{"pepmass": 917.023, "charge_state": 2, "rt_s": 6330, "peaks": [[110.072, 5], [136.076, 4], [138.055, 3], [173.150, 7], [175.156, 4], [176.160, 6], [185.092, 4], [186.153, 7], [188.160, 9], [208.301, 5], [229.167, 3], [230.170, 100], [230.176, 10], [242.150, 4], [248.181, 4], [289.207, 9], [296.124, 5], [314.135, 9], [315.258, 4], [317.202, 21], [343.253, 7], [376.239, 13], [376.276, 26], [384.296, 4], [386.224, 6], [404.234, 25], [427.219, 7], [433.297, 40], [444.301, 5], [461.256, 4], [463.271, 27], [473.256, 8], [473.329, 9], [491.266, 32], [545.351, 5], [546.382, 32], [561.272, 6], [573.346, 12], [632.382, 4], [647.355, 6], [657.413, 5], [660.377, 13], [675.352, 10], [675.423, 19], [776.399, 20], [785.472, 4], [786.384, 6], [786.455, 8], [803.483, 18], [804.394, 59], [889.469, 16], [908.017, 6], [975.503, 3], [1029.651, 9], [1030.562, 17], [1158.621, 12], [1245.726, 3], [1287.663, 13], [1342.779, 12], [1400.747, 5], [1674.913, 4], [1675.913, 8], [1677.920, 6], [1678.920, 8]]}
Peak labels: 185.092 int(SP), 230.170 cleaved tag, 242.150 int(LQ), 289.207 a1+, 296.124 int(PSE-H2O), 314.135 int(PSE), 317.202 b1+, 376.239 a2+, 376.276 y1+, 386.224 b2-H2O+, 404.234 b2+, 427.219 int(PSEI), 433.297 y2+, 463.271 a3+, 473.256 b3-H2O+, 491.266 b3+, 546.382 y3+, 647.355 a5+, 657.413 y4-H2O+, 675.352 b5+, 675.423 y4+, 776.399 a6+, 785.472 y5-H2O+, 786.384 b6-H2O+, 786.455 y5-NH3+, 803.483 y5+, 804.394 b6+, 908.017 prec-H2O++, 1029.651 y7+, 1030.562 b8+, 1158.621 b9+, 1245.726 y9+, 1287.663 b10+, 1342.779 y10+, 1400.747 b11+
Top hit: [+229.1629]-SSSPSEILQELGK[+229.1629] (0.99)
Mods: a TMT 6/10/11-plex tag on the N-terminus and a TMT 6/10/11-plex tag on K13
Chemical formula: C74[13C]8H139N17[15N]2O27
Intensity explained: 76%
Bonds covered: 11 of 12
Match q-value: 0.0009
Source protein: Glutaminase kidney isoform, mitochondrial (GLS, O94925)
Position in protein: 73-85
Measured neutral mass: 1832.031 Da
Specificity: one end was not made by the enzyme
Residues whose order the peaks leave open: none

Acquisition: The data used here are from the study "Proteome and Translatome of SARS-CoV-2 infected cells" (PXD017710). The biological source of the sample is Homo sapiens. Recorded for this sample: run type: fraction series; material: cells; fraction: 5. The digestion used trypsin. How were the spectra acquired? On Q Exactive HF, using HCD.